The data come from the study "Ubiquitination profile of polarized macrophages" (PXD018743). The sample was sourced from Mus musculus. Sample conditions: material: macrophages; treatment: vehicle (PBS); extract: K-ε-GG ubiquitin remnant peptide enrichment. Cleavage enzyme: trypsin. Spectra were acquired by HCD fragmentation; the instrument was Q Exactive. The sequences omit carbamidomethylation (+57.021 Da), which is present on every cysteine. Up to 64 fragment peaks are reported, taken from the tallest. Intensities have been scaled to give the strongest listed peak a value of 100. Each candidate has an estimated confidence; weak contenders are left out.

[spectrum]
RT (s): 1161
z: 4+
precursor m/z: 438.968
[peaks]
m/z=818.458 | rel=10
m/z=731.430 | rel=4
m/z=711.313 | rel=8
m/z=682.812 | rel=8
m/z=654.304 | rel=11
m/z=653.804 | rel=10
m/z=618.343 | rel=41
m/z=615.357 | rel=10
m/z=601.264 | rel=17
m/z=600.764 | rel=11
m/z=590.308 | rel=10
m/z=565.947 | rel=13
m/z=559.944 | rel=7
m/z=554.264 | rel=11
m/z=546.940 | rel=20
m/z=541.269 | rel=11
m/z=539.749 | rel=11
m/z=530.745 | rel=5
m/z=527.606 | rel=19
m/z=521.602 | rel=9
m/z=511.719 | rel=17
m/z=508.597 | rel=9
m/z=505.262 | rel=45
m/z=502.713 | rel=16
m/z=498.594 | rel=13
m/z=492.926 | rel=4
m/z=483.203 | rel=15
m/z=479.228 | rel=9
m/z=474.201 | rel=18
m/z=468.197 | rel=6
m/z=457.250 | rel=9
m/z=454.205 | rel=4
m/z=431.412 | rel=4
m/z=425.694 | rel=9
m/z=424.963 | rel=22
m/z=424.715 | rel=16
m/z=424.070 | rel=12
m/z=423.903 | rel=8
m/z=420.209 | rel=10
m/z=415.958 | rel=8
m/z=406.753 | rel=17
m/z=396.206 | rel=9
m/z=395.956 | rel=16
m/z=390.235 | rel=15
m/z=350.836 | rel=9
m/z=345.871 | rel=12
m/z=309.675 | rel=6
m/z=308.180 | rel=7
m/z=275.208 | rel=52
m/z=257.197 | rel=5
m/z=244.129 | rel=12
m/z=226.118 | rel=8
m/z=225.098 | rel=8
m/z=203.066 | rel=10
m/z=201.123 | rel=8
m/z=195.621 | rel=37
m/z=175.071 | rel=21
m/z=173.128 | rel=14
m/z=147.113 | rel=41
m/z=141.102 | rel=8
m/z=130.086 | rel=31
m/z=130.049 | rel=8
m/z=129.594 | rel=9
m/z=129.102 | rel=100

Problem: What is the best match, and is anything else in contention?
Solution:
- DSK[GG]EHSHSLLDDKK (prob. 99%)

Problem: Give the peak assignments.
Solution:
ion	m/z
y1	147.113
y2	275.208
y3	390.235
y3(2+)	195.621
y4	505.262
y5	618.343
y5(2+)	309.675
y6	731.430
y7	818.458
y10(2+)	590.308
b2	203.066
b5	711.313
b7(2+)	468.197
b8(2+)	511.719
y1-H2O	129.102
y1-NH3	130.086
y2-H2O	257.197
y2-NH3(2+)	129.594
y4-H2O(2+)	244.129
b8-H2O(2+)	502.713
a2	175.071
int SL-CO	173.128
int SL	201.123
int HS	225.098

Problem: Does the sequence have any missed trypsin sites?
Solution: 1 missed, following K13.